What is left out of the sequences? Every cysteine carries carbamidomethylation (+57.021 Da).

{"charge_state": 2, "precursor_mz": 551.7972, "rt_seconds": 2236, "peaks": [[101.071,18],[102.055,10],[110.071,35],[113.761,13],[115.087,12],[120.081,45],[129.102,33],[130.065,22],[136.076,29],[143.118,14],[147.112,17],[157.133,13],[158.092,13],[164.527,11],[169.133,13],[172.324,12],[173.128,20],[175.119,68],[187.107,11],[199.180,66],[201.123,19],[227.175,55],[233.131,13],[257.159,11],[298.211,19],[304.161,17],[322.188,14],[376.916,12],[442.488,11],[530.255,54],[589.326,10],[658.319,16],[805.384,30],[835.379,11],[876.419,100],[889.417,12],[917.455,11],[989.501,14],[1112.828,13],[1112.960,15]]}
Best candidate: LLAFQPEER [very strong, 99%]
Elemental formula: C50H79N13O15
Theoretical neutral mass: 1101.5819 Da
Error: -1.8 ppm
Explained intensity: 56%
Bonds covered: 7 of 8
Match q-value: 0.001
Protein match: DNA gyrase subunit A (gyrA, P9WG47)
Organism: Mycobacterium tuberculosis
Peptide ends: one end was not made by the enzyme
Stretches of unproven order: P6-E7
Identified fragments:
175.12 y1
304.16 y2
530.26 y4
658.32 y5
805.38 y6
876.42 y7
989.50 y8
227.18 b2
298.21 b3
158.09 y1-NH3
199.18 a2
101.07 immonium Q
102.06 immonium E
120.08 immonium F

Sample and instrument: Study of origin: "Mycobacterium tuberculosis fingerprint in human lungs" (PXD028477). Species listed for the study: Homo sapiens and Mycobacterium tuberculosis H37Rv. Conditions of this sample: material: exhaled breath condensate; extract: total protein, trypsin digest. Proteins were subjected to digestion with trypsin. For these measurements the instrument was Q Exactive HF-X.